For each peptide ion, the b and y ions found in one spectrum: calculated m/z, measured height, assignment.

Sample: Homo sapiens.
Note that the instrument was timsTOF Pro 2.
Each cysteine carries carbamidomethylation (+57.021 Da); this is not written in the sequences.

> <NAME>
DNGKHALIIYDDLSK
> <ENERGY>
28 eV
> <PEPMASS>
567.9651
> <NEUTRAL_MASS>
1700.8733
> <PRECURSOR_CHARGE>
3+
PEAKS
368.690; I=52 b7(2+)
552.253; I=19 b5
577.283; I=27 y5
623.290; I=25 b6
736.374; I=14 b7
740.346; I=100 y6
853.430; I=16 y7
966.514; I=15 y8

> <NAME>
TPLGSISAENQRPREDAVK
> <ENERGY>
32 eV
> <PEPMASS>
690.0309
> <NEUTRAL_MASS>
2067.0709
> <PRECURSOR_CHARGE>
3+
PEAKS
369.213; I=13 b4
456.245; I=24 b5
606.826; I=51 y10(2+)
656.361; I=100 b7
806.924; I=31 y14(2+)
850.440; I=52 y15(2+)
876.437; I=31 b16(2+)
878.950; I=53 y16(2+)
935.492; I=42 y17(2+)
984.019; I=87 y18(2+)

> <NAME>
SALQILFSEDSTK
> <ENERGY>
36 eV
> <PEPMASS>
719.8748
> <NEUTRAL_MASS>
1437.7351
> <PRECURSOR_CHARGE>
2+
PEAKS
248.160; I=79 y2
272.160; I=75 b3
335.193; I=39 y3
400.219; I=100 b4
579.262; I=66 y5
626.387; I=20 b6
666.294; I=68 y6
813.362; I=98 y7
926.447; I=96 y8
1039.531; I=18 y9
1167.589; I=41 y10
1280.673; I=55 y11

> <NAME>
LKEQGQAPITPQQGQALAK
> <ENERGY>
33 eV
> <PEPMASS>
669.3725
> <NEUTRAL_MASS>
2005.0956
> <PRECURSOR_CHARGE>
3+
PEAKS
218.150; I=24 y2
294.179; I=11 y6(2+)
378.206; I=31 b7(2+)
402.271; I=13 y4
422.238; I=36 y8(2+)
426.732; I=23 b8(2+)
470.764; I=100 y9(2+)
499.287; I=15 b4
521.288; I=12 y10(2+)
530.330; I=13 y5
533.798; I=20 b10(2+)
582.325; I=32 b11(2+)
587.351; I=68 y6
626.356; I=30 y12(2+)
661.875; I=17 y13(2+)
684.367; I=27 b6
715.410; I=30 y7
755.405; I=33 b7
843.468; I=12 y8
940.521; I=72 y9
965.541; I=5 b9
1041.569; I=12 y10
1066.589; I=25 b10

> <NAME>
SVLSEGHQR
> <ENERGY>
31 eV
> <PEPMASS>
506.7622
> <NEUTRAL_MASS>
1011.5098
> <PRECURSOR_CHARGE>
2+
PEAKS
300.192; I=30 b3
303.178; I=17 y2
440.236; I=19 y3
497.258; I=84 y4
626.300; I=52 y5
710.347; I=9 b7
713.333; I=100 y6
826.417; I=83 y7
925.485; I=9 y8

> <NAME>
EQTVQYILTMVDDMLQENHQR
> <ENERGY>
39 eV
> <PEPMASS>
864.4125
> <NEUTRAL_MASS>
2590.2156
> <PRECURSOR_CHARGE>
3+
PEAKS
258.108; I=6 b2
342.165; I=56 y5(2+)
359.156; I=56 b3
440.236; I=22 y3
462.736; I=21 y7(2+)
528.256; I=39 y8(2+)
554.279; I=51 y4
585.770; I=36 y9(2+)
683.322; I=19 y5
692.817; I=6 y11(2+)
749.346; I=18 b6
758.338; I=48 y12(2+)
808.861; I=14 y13(2+)
811.381; I=28 y6
862.430; I=35 b7
865.403; I=16 y14(2+)
921.945; I=100 y15(2+)
924.465; I=45 y7
1003.477; I=36 y16(2+)
1055.505; I=30 y8
1067.506; I=7 y17(2+)
1117.041; I=12 y18(2+)
1167.564; I=30 y19(2+)
1170.532; I=35 y9
1285.559; I=35 y10
1384.627; I=22 y11
1515.668; I=51 y12
1616.716; I=16 y13

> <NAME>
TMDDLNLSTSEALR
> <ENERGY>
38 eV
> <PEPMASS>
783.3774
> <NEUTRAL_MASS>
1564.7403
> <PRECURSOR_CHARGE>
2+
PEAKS
233.095; I=50 b2
288.203; I=35 y2
348.122; I=38 b3
359.240; I=38 y3
463.149; I=64 b4
488.283; I=54 y4
575.315; I=62 y5
576.233; I=50 b5
676.362; I=21 y6
690.276; I=36 b6
763.394; I=100 y7
803.360; I=24 b7
876.479; I=28 y8
990.521; I=53 y9
1103.605; I=23 y10
1218.632; I=10 y11
1333.659; I=23 y12

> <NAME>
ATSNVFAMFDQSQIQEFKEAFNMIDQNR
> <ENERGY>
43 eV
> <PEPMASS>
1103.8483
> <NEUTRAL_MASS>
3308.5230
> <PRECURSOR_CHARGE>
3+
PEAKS
374.167; I=45 b4
417.220; I=53 y3
445.711; I=60 y7(2+)
473.235; I=100 b5
532.247; I=45 y4
620.304; I=20 b6
645.331; I=35 y5
691.341; I=50 b7
756.867; I=44 y12(2+)
776.372; I=62 y6
822.381; I=42 b8
885.417; I=20 y14(2+)
890.415; I=18 y7
969.450; I=45 b9
1005.989; I=73 y16(2+)
1037.483; I=78 y8
1049.505; I=25 y17(2+)
1101.512; I=43 b19(2+)
1108.520; I=10 y9
1113.534; I=38 y18(2+)
1137.031; I=40 b20(2+)
1171.047; I=50 y19(2+)
1244.582; I=45 y20(2+)
1267.586; I=57 b22(2+)
1310.102; I=81 y21(2+)
1345.620; I=37 y22(2+)
1389.649; I=9 b24(2+)
1419.155; I=31 y23(2+)

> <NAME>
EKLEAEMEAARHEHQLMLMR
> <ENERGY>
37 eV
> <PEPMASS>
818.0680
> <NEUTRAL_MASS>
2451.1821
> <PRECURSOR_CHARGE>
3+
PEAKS
258.145; I=27 b2
371.229; I=79 b3
464.746; I=100 y7(2+)
500.271; I=78 b4
571.309; I=40 b5
597.797; I=12 y9(2+)
629.808; I=74 b11(2+)
663.368; I=45 y5
675.848; I=13 y10(2+)
700.351; I=15 b6
746.885; I=58 y12(2+)
791.427; I=51 y6
811.406; I=89 y13(2+)
831.389; I=46 b14(2+)
831.392; I=32 b7
876.926; I=52 y14(2+)
928.486; I=59 y7
941.448; I=33 y15(2+)
960.434; I=13 b8
976.966; I=99 y16(2+)
1041.488; I=81 y17(2+)
1057.528; I=36 y8
1098.030; I=87 y18(2+)
1162.077; I=31 y19(2+)
1194.587; I=15 y9

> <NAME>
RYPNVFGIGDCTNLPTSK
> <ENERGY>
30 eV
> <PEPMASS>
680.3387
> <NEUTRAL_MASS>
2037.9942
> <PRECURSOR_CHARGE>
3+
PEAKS
320.172; I=72 b2
335.193; I=25 y3
389.206; I=77 b6(2+)
417.716; I=42 b7(2+)
432.245; I=92 y4
460.729; I=67 y8(2+)
474.259; I=28 b8(2+)
502.769; I=52 b9(2+)
518.242; I=49 y9(2+)
531.267; I=85 b4
545.329; I=32 y5
546.753; I=28 y10(2+)
560.283; I=100 b10(2+)
603.295; I=39 y11(2+)
630.336; I=89 b5
659.372; I=63 y6
760.420; I=19 y7
777.404; I=23 b6
804.385; I=63 b14(2+)
834.426; I=89 b7
920.451; I=23 y8
947.510; I=25 b8
1004.531; I=41 b9
1035.478; I=38 y9
1092.499; I=97 y10
1119.558; I=45 b10
1205.583; I=9 y11
1262.604; I=69 y12
1279.589; I=20 b11
1409.673; I=9 y13

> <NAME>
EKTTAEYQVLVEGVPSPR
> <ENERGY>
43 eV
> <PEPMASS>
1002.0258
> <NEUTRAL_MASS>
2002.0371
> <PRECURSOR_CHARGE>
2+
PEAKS
359.193; I=61 b3
359.204; I=72 y3
456.257; I=77 y4
531.277; I=73 b5
612.346; I=70 y6
660.320; I=46 b6
741.389; I=100 y7
823.383; I=15 b7
951.442; I=15 b8
953.541; I=30 y9
1050.510; I=30 b9
1052.610; I=39 y10
1163.594; I=15 b10
1180.668; I=58 y11
1262.663; I=91 b11
1343.732; I=50 y12
1391.705; I=72 b12
1472.774; I=50 y13
1543.812; I=69 y14
1547.795; I=14 b14
1644.859; I=88 y15

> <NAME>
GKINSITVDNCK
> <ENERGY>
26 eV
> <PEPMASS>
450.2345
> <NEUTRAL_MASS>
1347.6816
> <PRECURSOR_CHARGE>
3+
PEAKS
307.143; I=98 y2
413.251; I=100 b4
421.186; I=47 y3
500.283; I=95 b5
536.213; I=19 y4
635.282; I=54 y5
736.329; I=66 y6

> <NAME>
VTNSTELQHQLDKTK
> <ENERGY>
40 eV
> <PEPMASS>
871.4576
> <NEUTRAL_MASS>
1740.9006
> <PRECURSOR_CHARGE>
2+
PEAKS
376.255; I=96 y3
491.282; I=79 y4
869.484; I=23 y7
873.431; I=21 b8
997.543; I=100 y8
1010.490; I=58 b9
1138.549; I=23 b10
1239.669; I=27 y10
1251.633; I=21 b11
1340.717; I=98 y11
1366.660; I=48 b12
1427.749; I=21 y12